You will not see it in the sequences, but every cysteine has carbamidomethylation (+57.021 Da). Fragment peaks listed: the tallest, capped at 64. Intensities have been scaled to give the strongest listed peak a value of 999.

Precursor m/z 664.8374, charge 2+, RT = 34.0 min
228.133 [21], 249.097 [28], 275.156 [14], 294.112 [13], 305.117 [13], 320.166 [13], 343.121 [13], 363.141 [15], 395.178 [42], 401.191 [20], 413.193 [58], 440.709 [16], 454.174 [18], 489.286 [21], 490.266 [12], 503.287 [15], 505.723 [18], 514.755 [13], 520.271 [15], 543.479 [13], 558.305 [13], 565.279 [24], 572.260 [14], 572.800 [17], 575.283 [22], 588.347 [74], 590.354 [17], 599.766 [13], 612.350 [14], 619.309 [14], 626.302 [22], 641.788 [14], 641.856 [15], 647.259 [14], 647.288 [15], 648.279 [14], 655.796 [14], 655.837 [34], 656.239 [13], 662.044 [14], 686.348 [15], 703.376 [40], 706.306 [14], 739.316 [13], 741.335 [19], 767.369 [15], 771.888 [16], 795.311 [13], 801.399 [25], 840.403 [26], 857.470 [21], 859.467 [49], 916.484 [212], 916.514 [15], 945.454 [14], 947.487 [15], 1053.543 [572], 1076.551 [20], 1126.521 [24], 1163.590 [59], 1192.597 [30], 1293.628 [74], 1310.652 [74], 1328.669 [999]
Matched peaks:
- 489.286: y5
- 588.347: y6 +V
- 703.376: y7 +D
- 859.467: y9 +GV
- 916.484: y10 +G
- 1053.543: y11 +H
- 413.193: b3 +FQH
- 626.302: b6 +GGV
- 741.335: b7 +D
- 840.403: b8 +V
- 686.348: y7-NH3
- 1163.590: y12-H2O
- 395.178: b3-H2O
- 440.709: b9-NH3^2
- 655.837: precursor-H2O^2
- 1328.669: precursor
- 228.133: internal GGL
Ranked matches:
* FQHGGVDVGGLSR	secure
Mods: none
Calculated monoisotopic mass: 1327.6633 Da
Precursor error: -2.3 ppm
Intensity explained: 72%
Protein match: Penicillin-binding protein 1A (pbpY, A0A0H3C958)
Location: 97-109
Species: Caulobacter vibrioides
Precursor neutral mass: 1327.660 Da
Termini: one end was not made by the enzyme
Order not shown by the fragments: F1-Q2, G5-V6, G9-R13

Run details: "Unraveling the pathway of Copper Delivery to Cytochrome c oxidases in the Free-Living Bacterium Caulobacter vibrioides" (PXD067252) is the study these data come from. Species of origin: Caulobacter vibrioides NA1000. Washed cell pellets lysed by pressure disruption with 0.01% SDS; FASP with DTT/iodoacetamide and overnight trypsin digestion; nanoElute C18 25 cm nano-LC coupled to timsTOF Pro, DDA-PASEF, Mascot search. Digestion was done with trypsin. Source instrument: timsTOF Pro.